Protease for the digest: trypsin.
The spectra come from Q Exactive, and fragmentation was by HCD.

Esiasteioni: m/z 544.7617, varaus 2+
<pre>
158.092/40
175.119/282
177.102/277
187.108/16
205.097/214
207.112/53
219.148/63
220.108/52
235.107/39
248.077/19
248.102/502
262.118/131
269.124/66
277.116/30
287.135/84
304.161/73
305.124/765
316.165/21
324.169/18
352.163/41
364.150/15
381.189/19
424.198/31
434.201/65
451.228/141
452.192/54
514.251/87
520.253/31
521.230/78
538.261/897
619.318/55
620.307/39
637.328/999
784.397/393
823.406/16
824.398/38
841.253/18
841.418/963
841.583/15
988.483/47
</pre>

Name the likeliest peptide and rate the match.
  (+43.01)-GFGFVSFER: good

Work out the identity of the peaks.
175.12,y1
304.16,y2
451.23,y3
538.26,y4
637.33,y5
784.40,y6
841.42,y7
988.48,y8
248.10,b2
305.12,b3
452.19,b4
158.09,y1-NH3
287.14,y2-NH3
434.20,y3-NH3
520.25,y4-H2O
521.23,y4-NH3
619.32,y5-H2O
620.31,y5-NH3
823.41,y7-H2O
824.40,y7-NH3
220.11,a2
424.20,a4
177.10,int. FG-CO
187.11,int. VS
205.10,int. FG
207.11,int. SF-CO
235.11,int. SF
277.12,int. FE
352.16,int. FGF
364.15,int. SFE

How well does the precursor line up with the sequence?
The calculated m/z is 544.7616, so the error is +0.1 ppm.

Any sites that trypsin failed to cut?
No missed cleavages.

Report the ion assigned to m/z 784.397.
m/z 784.397 = y6; the last 6 residues (FVSFER), charge 1+.

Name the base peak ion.
Ion y5 is the peak at m/z 637.328: the last 5 residues (VSFER), charge 1+.